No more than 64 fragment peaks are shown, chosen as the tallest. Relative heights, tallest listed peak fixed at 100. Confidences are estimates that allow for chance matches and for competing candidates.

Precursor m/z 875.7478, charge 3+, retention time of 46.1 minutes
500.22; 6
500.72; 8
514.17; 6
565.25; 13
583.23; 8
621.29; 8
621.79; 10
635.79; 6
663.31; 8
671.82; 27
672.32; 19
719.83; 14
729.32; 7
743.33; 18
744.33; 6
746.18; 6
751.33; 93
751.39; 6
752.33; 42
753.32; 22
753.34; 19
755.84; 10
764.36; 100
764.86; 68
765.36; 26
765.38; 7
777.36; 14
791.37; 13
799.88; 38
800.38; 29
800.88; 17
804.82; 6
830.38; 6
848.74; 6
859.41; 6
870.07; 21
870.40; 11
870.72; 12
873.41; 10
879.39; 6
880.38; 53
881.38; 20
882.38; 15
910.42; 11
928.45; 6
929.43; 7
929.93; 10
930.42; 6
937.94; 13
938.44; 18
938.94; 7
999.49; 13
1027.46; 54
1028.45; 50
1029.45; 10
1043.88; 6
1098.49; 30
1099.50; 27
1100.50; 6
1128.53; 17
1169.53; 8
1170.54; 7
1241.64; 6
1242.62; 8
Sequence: AYHEQLSVAEITNAAFEPASM[Oxidation]MAK
Probability correct: 50%
Alternatives: AYHEQLSVAEITNAAFEPASMM[Oxidation]AK (45%)
Same sequence; the site is what is uncertain.
Peak assignments, assuming the first:
764.36: b14++
751.33: y7+
1027.46: y9+
880.38: y8+
799.88: b15++
1098.49: y10+
671.82: b12++
870.07: precursor-H2O+++
881.38: y8+ iso1
938.44: b17++
1128.53: b10+
719.83: b13-H2O++
565.25: y5-H2O+ or b10++
999.49: b9+
910.42: b8-H2O+
621.79: b11++
873.41: b16++
583.23: y5+
1169.53: y11+
1170.54: y11+ iso1
1241.64: b11+
500.22: b9++
928.45: b8+
804.82: y15-H2O++

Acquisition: Sample from Euglena gracilis. Conditions of this sample: strain: NIES-48; material: cells; treatment: aerobic; medium: nitrogen-free modified Cramer-Myers medium pH 3.5; extract: K-epsilon-GG ubiquitin remnant peptide enrichment; method: timsTOF HT, 60 min gradient, DDA. Proteins were proteolysed with trypsin. Fragment masses are of low resolution, good to about 0.5 m/z.